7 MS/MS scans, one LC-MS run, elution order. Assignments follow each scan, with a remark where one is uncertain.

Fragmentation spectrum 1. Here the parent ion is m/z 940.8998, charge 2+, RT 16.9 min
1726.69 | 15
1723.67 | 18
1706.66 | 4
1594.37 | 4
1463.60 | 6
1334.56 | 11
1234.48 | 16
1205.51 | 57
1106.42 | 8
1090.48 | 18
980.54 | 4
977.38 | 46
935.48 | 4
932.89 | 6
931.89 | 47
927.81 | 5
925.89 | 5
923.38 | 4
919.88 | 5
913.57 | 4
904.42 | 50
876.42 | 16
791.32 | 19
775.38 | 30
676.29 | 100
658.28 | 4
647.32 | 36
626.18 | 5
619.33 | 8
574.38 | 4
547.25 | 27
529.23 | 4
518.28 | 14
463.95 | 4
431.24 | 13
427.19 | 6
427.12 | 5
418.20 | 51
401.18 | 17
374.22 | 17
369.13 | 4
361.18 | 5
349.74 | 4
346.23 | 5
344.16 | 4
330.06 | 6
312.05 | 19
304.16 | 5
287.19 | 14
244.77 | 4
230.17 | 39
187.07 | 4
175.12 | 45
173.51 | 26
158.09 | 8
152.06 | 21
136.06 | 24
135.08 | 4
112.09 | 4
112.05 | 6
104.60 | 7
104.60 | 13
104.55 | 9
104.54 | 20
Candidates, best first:
#1 [TMT6plex]-GSGSEQEGEDEEGGER | 0.99
Calculated mass: 1879.7871 Da | Precursor error: -1.1 ppm
Identified fragments: imm. R-NH3 = 112.09, y1-NH3 = 158.09, y1 = 175.12, internal-EG = 187.07, tag ion = 230.17, b1 = 287.19, y2 = 304.16, y3-NH3 = 344.16, a2 = 346.23, y3 = 361.18, b2 = 374.22, y4-NH3 = 401.18, y4 = 418.20, b3 = 431.24, b4 = 518.28, y5-H2O = 529.23, y5 = 547.25, a5 = 619.33, b5 = 647.32, y6-H2O = 658.28, y6 = 676.29, b6 = 775.38, y7 = 791.32, a7 = 876.42, b7 = 904.42, precursor-H2O 2+ = 931.89, y9 = 977.38, b9 = 1090.48, y10 = 1106.42, b10 = 1205.51, y11 = 1234.48, b11 = 1334.56, b12 = 1463.60

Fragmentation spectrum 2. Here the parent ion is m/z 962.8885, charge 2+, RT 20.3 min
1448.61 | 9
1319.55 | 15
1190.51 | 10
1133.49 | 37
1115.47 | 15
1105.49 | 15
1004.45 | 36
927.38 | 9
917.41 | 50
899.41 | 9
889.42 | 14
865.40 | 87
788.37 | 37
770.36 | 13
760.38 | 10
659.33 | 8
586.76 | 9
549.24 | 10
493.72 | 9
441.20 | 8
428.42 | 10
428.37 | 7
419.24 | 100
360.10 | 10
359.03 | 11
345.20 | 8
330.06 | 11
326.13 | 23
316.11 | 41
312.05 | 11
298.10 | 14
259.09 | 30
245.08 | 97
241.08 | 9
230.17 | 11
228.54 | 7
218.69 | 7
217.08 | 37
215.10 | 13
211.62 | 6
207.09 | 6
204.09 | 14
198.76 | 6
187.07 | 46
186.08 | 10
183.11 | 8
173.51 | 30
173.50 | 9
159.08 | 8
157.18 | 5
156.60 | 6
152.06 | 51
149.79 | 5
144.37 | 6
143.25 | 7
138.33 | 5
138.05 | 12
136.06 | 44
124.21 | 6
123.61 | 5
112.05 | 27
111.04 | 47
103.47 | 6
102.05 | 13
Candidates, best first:
#1 [TMT6plex]-GGGSGGGEESEGEEVDED | 0.90
Calculated mass: 1923.7657 Da | Precursor error: -1.7 ppm
Identified fragments: imm. E = 102.05, tag ion = 230.17, y2-H2O = 245.08, internal-GEE-H2O = 298.10, internal-GEE = 316.11, y3-H2O = 360.10, b7 = 659.33, b8-H2O = 770.36, b8 = 788.37, a9 = 889.42, b9-H2O = 899.41, b9 = 917.41, b10 = 1004.45, a11 = 1105.49, b11-H2O = 1115.47, b11 = 1133.49, b12 = 1190.51, b13 = 1319.55, b14 = 1448.61

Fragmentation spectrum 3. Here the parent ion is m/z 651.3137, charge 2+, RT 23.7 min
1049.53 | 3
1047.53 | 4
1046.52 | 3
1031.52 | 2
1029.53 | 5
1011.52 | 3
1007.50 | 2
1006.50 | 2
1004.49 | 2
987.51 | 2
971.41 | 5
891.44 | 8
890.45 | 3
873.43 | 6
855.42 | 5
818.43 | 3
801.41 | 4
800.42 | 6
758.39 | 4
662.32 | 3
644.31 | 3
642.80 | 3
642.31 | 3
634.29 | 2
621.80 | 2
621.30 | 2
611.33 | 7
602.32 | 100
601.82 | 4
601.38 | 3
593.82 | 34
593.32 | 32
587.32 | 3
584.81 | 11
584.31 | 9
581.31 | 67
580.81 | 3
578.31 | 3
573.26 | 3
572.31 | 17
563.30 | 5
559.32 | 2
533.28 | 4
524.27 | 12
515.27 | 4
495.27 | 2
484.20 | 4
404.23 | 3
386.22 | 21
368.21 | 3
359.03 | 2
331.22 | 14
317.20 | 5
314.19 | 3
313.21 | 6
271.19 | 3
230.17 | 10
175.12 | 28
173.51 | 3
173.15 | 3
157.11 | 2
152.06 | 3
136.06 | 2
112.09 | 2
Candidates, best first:
#1 [TMT6plex]-SS[Phospho]PAFGDRR | 0.98
Calculated mass: 1300.6128 Da | Precursor error: +0.0 ppm
Identified fragments: imm. R-NH3 = 112.09, y1-H2O = 157.11, y1 = 175.12, tag ion = 230.17, y2-H2O = 313.21, y2-NH3 = 314.19, b1 = 317.20, y2 = 331.22, b2-H3PO4 = 386.22, b2 = 484.20, b8-H3PO4 2+ = 515.27, precursor-H3PO4 2+ = 602.32, precursor-H2O 2+ = 642.31, precursor-NH3 2+ = 642.80, internal-PAFGDR = 644.31, y7-H2O = 800.42, y7-NH3 = 801.41, y7 = 818.43, b7-H3PO4 = 873.43, b7 = 971.41, b8-H3PO4 = 1029.53

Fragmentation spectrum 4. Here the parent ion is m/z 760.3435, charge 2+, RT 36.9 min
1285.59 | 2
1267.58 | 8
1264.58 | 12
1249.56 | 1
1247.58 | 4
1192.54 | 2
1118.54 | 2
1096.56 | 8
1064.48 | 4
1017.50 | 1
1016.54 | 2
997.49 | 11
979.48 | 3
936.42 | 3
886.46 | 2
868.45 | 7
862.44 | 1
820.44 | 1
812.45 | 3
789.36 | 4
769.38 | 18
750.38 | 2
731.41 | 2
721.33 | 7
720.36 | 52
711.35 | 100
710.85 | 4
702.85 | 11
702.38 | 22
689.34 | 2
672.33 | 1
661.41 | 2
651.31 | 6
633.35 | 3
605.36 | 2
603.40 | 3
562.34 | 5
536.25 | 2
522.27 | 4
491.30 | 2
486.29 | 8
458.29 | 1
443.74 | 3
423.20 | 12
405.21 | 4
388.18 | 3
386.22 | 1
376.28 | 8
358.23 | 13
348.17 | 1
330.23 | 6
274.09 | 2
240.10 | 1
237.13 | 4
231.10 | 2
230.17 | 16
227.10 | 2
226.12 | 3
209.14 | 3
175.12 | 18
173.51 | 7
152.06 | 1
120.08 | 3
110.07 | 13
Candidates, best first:
#1 [TMT6plex]-QQFS[Phospho]PSMTER | 0.95
Calculated mass: 1518.6741 Da | Precursor error: -1.1 ppm
Identified fragments: imm. F = 120.08, y1 = 175.12, tag ion = 230.17, internal-TE = 231.10, a1 = 330.23, b1 = 358.23, y3-NH3 = 388.18, y3 = 405.21, a2 = 458.29, b2 = 486.29, y4 = 536.25, a3 = 605.36, b3 = 633.35, b4-H3PO4 = 702.38, precursor-H3PO4 2+ = 711.35, y7-H3PO4 = 789.36, b6-H3PO4 = 886.46, y8-H3PO4 = 936.42, b7-H3PO4 = 1017.50, y9-H3PO4 = 1064.48, b8-H3PO4 = 1118.54

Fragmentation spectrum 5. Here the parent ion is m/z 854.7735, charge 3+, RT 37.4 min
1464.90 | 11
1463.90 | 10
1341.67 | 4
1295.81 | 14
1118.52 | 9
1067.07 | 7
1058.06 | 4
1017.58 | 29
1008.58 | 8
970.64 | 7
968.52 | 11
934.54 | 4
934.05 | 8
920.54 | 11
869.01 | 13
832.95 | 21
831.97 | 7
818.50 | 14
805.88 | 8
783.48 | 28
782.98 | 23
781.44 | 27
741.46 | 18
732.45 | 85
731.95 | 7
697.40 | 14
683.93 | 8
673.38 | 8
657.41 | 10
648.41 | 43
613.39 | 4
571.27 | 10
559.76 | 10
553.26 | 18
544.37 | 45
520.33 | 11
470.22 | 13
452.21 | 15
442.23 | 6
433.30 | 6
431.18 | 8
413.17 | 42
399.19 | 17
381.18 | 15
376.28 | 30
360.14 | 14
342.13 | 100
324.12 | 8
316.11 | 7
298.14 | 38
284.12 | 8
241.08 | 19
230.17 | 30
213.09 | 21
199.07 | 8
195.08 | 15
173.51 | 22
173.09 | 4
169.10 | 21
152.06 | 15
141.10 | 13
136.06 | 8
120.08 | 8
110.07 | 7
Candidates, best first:
#1 [Acetyl]-SETAPAETATPAPVEK[TMT6plex]S[Phospho]PAK[TMT6plex] | 0.99
Calculated mass: 2561.3032 Da | Precursor error: -1.8 ppm
Identified fragments: internal-AP-CO = 141.10, internal-AP = 169.10, internal-TA = 173.09, tag ion = 230.17, b2-H2O = 241.08, internal-PAE = 298.14, b3-H2O = 342.13, b3 = 360.14, y1 = 376.28, internal-ETAP = 399.19, b4-H2O = 413.17, b4 = 431.18, internal-PAETA = 470.22, y3 = 544.37, internal-PAETAT = 571.27, y4-H3PO4 = 613.39, y8-H3PO4 2+ = 648.41, y9-H3PO4 2+ = 683.93, y8 2+ = 697.40, y10-H3PO4 2+ = 732.45, y10 2+ = 781.44, y11-H3PO4 2+ = 782.98, y11-H3PO4 2+ isotope = 783.48, y12-H3PO4 2+ = 818.50, y11 2+ = 831.97, y13-H3PO4 2+ = 869.01, y5-H3PO4 = 970.64, y16-H3PO4 2+ = 1017.58, y16-NH3 2+ = 1058.06, y8-H3PO4 = 1295.81, y10-H3PO4 = 1463.90, y10-H3PO4 isotope = 1464.90

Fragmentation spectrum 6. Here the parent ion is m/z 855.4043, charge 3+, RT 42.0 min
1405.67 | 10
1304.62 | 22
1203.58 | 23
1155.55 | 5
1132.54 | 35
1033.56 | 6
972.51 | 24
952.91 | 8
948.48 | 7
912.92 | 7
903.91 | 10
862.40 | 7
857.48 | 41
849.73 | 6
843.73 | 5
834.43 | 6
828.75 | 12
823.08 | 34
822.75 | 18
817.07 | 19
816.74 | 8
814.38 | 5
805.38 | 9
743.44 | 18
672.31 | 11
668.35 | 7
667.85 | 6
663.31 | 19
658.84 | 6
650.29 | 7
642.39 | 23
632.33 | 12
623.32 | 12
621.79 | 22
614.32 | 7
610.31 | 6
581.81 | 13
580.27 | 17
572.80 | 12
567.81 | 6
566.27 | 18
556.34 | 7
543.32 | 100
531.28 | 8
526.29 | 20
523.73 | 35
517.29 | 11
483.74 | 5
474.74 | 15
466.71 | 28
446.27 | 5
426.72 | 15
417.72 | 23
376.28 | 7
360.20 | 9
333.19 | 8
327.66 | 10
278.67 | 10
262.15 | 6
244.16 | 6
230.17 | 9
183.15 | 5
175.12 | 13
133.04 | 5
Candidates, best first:
#1 [TMT6plex]-TRS[Phospho]YDNLTTAC[Carbamidomethyl]DNTVPLASR | 0.70
#2 [TMT6plex]-T[Phospho]RSYDNLTTAC[Carbamidomethyl]DNTVPLASR | 0.25
The site of the modification is ambiguous.
Identified fragments (best match): imm. C(cam) = 133.04, y1 = 175.12, tag ion = 230.17, b2 2+ = 244.16, y2 = 262.15, b3-H3PO4 2+ = 278.67, b3 2+ = 327.66, y3 = 333.19, b4-H3PO4 2+ = 360.20, b5-H3PO4 2+ = 417.72, y4 = 446.27, b5 2+ = 466.71, b6-H3PO4 2+ = 474.74, b6 2+ = 523.73, y5-NH3 = 526.29, b7-H3PO4 2+ = 531.28, y5 = 543.32, b3-H3PO4 = 556.34, b7 2+ = 580.27, b8-H3PO4 2+ = 581.81, b8-H2O 2+ = 621.79, b9-H3PO4 2+ = 632.33, y6 = 642.39, b10-H3PO4 2+ = 667.85, b10-H3PO4 2+ isotope = 668.35, b9-H2O 2+ = 672.31, y7 = 743.44, b12-H3PO4 2+ = 805.38, precursor-H3PO4 3+ = 822.75, precursor-H3PO4 3+ isotope = 823.08, b5-H3PO4 = 834.43, precursor-NH3 3+ = 849.73, y8 = 857.48, b13-H3PO4 2+ = 862.40, b14-H3PO4 2+ = 912.92, b6-H3PO4 = 948.48, b14-H2O 2+ = 952.91, y9 = 972.51, y10 = 1132.54, y11 = 1203.58, y12 = 1304.62, y13 = 1405.67

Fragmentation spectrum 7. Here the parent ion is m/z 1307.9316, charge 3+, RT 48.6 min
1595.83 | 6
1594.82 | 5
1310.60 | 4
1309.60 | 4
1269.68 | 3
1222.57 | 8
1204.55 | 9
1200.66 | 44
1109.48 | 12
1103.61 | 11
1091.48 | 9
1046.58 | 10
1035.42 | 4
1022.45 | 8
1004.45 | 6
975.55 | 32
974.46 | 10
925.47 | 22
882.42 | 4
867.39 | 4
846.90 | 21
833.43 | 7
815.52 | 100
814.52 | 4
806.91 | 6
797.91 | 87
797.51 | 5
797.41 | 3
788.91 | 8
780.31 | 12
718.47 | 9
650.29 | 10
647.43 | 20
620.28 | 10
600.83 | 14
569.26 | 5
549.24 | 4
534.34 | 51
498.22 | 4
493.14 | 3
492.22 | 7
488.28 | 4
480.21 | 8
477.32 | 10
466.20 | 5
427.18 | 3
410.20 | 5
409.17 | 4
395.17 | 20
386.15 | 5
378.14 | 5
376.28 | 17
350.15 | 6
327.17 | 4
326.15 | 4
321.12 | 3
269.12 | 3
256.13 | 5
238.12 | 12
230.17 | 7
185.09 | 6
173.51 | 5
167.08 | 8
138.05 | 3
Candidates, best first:
#1 [Acetyl]-AEPSAATQSHSISSSSFGAEPSAPGGGGS[Phospho]PGAC[Carbamidomethyl]PALGTK[TMT6plex] | 0.99
Calculated mass: 3920.7727 Da | Precursor error: +0.1 ppm
Identified fragments: internal-PS-H2O = 167.08, internal-PS = 185.09, tag ion = 230.17, internal-PSA-H2O = 238.12, internal-PSA = 256.13, internal-PGGG = 269.12, internal-PGGGG = 326.15, internal-PSAA = 327.17, y1 = 376.28, internal-PGAC[Carbamidomethyl] = 386.15, b4-H2O = 409.17, internal-PSAPG = 410.20, b4 = 427.18, y2 = 477.32, b5-H2O = 480.21, y7 2+ = 488.28, internal-PGGGGS[Phospho] = 493.14, b5 = 498.22, y3 = 534.34, b6 = 569.26, y10 2+ = 600.83, y4 = 647.43, y5 = 718.47, y6-H2O = 797.51, y16-H3PO4 2+ = 797.91, y6 = 815.52, y17-H3PO4 2+ = 833.43, y16 2+ = 846.90, y17 2+ = 882.42, y19-H3PO4 2+ = 925.47, y19 2+ = 974.46, y7 = 975.55, b10-H2O = 1004.45, b10 = 1022.45, y8 = 1046.58, b11-H2O = 1091.48, y9 = 1103.61, b11 = 1109.48, y10 = 1200.66, b12-H2O = 1204.55, b12 = 1222.57, y11-H3PO4 = 1269.68, b13 = 1309.60, b13 isotope = 1310.60, y16-H3PO4 = 1594.82, y16-H3PO4 isotope = 1595.83

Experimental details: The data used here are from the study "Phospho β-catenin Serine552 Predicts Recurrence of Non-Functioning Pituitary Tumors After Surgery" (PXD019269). Source species: Homo sapiens. The peptides come from proteins digested with trypsin. Spectra were acquired by HCD fragmentation; the instrument was LTQ Orbitrap.